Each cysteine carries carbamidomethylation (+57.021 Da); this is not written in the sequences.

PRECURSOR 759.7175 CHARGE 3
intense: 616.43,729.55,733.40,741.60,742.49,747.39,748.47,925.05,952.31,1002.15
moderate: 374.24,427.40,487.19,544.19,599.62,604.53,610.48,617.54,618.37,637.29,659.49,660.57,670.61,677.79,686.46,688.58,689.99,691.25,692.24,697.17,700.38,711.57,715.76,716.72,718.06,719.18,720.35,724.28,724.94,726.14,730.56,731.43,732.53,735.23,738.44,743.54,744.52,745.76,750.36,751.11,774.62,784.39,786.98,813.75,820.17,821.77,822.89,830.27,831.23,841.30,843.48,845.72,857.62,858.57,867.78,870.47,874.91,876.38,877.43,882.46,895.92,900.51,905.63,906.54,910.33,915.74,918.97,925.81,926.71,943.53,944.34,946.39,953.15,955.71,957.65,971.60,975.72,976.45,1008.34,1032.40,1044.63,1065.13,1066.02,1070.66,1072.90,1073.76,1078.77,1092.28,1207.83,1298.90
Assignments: 374.24 y3; 616.43 y5; 729.55 y6; 1078.77 y9; 1207.83 y10; 604.53 y10++; 830.27 y14++; 915.74 y16++; 618.37 b6; 747.39 b7; 1070.66 b10; 895.92 b16++; 952.31 b17++; 1002.15 b18++; 1066.02 b19++; 487.19 y4 or b5-H2O; 617.54 y5 13C; 730.56 y6 13C; 748.47 b7 13C
Call: MSNDGLQ(deam)PLIESDFIEIVQK
Confidence: high, 85%
Not ruled out: MSN(deam)DGLQPLIESDFIEIVQK (very low, 10%)
The peaks do not settle the modification site.
Molecular formula: C100H161N23O35S
Mass error: +2.7 ppm
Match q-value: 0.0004
Species: Bacillus subtilis
Observed mass: 2276.131 Da

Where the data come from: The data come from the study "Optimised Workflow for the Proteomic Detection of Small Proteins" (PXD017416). Source species: Bacillus subtilis subsp. subtilis str. 168. Sample conditions: strain: 168 trp+; material: cells (intracellular proteins); extract: Lys-C digest; method: LTQ Orbitrap Elite, CID. Fragmentation was carried out by CID. Fragments were measured at unit resolution, so match them within 0.5 m/z.